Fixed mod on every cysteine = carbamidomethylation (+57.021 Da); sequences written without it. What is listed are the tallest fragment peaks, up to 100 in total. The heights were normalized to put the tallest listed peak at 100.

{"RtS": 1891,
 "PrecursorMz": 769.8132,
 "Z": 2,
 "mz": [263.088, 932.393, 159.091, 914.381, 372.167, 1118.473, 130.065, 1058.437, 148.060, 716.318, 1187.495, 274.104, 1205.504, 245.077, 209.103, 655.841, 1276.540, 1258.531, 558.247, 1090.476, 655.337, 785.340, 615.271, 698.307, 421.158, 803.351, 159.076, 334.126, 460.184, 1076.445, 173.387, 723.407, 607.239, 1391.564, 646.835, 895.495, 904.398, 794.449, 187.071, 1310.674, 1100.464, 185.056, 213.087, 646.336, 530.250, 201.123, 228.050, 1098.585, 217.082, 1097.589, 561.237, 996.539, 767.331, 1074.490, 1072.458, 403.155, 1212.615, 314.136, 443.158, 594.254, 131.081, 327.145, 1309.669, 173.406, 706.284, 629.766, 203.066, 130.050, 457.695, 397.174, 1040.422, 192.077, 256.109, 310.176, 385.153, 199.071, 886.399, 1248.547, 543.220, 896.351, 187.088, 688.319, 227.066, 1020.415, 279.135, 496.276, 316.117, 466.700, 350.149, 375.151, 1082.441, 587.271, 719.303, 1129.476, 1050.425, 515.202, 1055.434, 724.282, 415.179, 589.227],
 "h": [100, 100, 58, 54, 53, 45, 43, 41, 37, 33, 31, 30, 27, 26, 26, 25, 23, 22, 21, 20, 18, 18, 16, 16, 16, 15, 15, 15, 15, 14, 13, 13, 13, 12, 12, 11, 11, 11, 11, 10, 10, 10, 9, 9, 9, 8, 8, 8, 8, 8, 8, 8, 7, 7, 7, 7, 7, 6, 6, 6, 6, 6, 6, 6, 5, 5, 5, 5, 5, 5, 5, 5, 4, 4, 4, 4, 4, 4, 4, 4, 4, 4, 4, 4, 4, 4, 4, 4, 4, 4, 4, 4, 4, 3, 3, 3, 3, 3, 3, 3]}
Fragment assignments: y1 +E at 148.060, y2 +D at 263.088, y3 +A at 334.126, y4 +S at 421.158, y5 +W at 607.239, b2 +AH at 209.103, b3 +Y at 372.167, b4 +W at 558.247, b5 +G at 615.271, b6 +T at 716.318, b7 +S at 803.351, b8 +E at 932.393, b8^2+ at 466.700, b9 +W at 1118.473, b10 +S at 1205.504, b11 +A at 1276.540, b12 +D at 1391.564, y1-H2O at 130.050, y2-H2O at 245.077, y3-H2O at 316.117, y5-H2O at 589.227, b6-H2O at 698.307, b7-H2O at 785.340, b8-H2O at 914.381, b8-H2O^2+ at 457.695, b9-H2O at 1100.464, b10-H2O at 1187.495, b10-H2O^2+ at 594.254, b11-H2O at 1258.531, b11-H2O^2+ at 629.766, a4 at 530.250, a5 at 587.271, a6 at 688.319, a8 at 904.398, a9 at 1090.476, a11 at 1248.547, int. GT-CO at 131.081, int. GT at 159.076, int. AD at 187.071, int. SE-H2O at 199.071, int. SE at 217.082, int. SAD at 274.104, int. YW at 350.149, int. GTSE at 375.151, int. WSAD at 460.184, W immonium at 159.091
ID: AHYWGTSEWSADE
Est. probability: 0.99
Modified residues: none
Calculated mass: 1537.6110 Da
Precursor error: +0.6 ppm
Source protein: L-glyceraldehyde 3-phosphate reductase (gpr1, A0A0D8FWV0)
Location: 148-160
Protein's organism: Ferrimicrobium acidiphilum

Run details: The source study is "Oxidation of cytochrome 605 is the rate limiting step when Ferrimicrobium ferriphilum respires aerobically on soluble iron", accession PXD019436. Sample source (organism): Ferrimicrobium acidiphilum DSM 19497. Recorded for this sample: run type: fraction series; strain: DSM 19497; material: cells; fraction: basic reverse phase fraction 06. The enzyme used for digestion was trypsin. Instrument: Orbitrap Fusion (fragmentation by HCD).